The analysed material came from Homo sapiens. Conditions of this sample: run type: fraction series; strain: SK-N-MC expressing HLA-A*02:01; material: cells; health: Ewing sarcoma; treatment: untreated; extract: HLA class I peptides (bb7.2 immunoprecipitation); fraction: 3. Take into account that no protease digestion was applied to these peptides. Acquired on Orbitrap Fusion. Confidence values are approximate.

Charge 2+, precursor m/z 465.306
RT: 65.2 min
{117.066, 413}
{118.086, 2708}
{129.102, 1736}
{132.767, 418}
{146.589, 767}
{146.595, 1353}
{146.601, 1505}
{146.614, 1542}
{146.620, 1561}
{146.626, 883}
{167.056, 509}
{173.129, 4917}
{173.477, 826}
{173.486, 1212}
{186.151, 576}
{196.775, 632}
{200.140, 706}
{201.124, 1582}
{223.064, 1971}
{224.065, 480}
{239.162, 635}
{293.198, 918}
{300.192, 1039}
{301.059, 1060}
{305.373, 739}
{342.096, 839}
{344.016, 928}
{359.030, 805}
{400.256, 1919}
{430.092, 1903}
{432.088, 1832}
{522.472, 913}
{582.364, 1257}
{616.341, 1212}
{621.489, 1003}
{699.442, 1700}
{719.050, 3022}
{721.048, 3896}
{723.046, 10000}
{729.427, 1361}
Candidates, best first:
- SLAKSIVLV (95%)
PTMs: none
Elemental formula: C43H80N10O12
Calculated monoisotopic mass: 928.5957 Da
From protein: 5-hydroxytryptamine receptor 3B (HTR3B, O95264)
Residues: 316-324
Taxon: Homo sapiens
Neutral mass: 928.597 Da
Assigned peaks: y1+ 118.086 | a2+ 173.129 | b2+ 201.124 | int(SIV) 300.192 | b4+ 400.256 | b6-H2O+ 582.364 | b7+ 699.442